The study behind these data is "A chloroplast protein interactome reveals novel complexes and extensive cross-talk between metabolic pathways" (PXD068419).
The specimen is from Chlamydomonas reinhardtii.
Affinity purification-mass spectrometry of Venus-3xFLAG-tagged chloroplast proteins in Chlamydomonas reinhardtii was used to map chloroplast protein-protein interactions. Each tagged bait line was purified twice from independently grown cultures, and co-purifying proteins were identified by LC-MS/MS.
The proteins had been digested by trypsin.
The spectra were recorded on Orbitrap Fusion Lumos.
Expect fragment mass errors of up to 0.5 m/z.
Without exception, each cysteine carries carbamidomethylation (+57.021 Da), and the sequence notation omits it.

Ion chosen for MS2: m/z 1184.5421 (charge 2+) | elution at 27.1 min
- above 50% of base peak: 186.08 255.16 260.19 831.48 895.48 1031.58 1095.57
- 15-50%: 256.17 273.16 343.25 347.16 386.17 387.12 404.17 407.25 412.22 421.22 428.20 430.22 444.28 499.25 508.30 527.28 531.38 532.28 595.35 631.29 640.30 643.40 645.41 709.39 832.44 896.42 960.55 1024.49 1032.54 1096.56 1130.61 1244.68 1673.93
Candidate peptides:
- NASMQVSDNLNVAEGENSTM(+15.99)LK, 99%
Monoisotopic mass: 2367.0682 Da
Explained intensity: 48%
Bonds covered: 13 of 21
Source protein: Small ribosomal subunit protein uS3c (rps3, Q08365)
Taxon: Chlamydomonas reinhardtii
Order not shown by the fragments: N1-A2, S7-V12, G15-E16, L21-K22
Peak assignments: 260.19 is y2, 407.25 is y3, 508.30 is y4, 595.35 is y5, 709.39 is y6, 895.48 is y8, 1024.49 is y9, 1095.57 is y10, 186.08 is b2, 273.16 is b3, 404.17 is b4, 532.28 is b5, 631.29 is b6, 255.16 is b3-H2O, 386.17 is b4-H2O, 896.42 is y8 isotope, 1096.56 is y10 isotope